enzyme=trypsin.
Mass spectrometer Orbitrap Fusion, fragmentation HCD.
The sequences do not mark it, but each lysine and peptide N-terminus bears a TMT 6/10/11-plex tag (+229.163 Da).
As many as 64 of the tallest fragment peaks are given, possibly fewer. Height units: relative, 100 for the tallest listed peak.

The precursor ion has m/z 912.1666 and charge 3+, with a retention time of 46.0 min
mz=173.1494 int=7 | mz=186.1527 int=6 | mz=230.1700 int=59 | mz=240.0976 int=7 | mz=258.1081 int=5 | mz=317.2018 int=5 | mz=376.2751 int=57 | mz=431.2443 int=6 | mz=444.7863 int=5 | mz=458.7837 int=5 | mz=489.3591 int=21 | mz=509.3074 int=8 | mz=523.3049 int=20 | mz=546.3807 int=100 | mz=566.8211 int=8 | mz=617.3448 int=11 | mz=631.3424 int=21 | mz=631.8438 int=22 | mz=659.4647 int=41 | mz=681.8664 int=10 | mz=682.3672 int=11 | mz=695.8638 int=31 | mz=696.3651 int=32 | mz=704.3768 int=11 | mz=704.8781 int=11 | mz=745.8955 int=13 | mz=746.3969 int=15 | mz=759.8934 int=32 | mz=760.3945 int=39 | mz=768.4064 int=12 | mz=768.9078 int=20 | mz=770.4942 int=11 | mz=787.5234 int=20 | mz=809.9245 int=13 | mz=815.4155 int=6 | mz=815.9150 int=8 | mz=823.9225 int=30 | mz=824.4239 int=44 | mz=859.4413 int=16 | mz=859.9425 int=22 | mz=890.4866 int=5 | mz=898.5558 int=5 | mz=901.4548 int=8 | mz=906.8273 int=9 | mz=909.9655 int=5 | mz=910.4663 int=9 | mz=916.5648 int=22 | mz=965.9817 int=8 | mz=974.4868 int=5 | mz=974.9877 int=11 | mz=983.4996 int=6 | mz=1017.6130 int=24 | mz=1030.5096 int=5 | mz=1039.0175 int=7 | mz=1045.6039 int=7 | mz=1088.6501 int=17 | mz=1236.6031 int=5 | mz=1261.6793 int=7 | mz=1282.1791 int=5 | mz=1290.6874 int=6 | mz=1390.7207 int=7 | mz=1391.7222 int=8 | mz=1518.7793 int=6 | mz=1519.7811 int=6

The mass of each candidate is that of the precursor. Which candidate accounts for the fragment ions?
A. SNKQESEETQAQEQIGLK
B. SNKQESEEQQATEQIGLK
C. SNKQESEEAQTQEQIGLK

SNKQESEEQQATEQIGLK, labeled B. In terms of matched b and y ions, the counts are 19 for A, 25 for B and 18 for C.

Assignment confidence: confident
Annotation: 230.1700 tag ion, 240.0976 internal QE-H2O, 258.1081 internal QE, 317.2018 b1, 376.2751 y1, 431.2443 b2, 458.7837 b4++, 489.3591 y2, 509.3074 y7++, 523.3049 b5++, 546.3807 y3, 566.8211 b6++, 631.3424 b7++, 631.8438 b7++ 13C, 659.4647 y4, 695.8638 b8++, 696.3651 b8++ 13C, 759.8934 b9++, 760.3945 b9++ 13C, 770.4942 b3-H2O, 787.5234 y5, 815.4155 b10-NH3++, 815.9150 b10-NH3++ 13C, 823.9225 b10++, 824.4239 b10++ 13C, 859.4413 b11++, 859.9425 b11++ 13C, 898.5558 b4-H2O, 901.4548 b12-NH3++, 909.9655 b12++, 910.4663 b12++ 13C, 916.5648 b4, 965.9817 b13-NH3++, 974.4868 b13++, 974.9877 b13++ 13C, 1017.6130 y7, 1045.6039 b5, 1088.6501 y8, 1261.6793 b7, 1390.7207 b8, 1391.7222 b8 13C, 1518.7793 b9, 1519.7811 b9 13C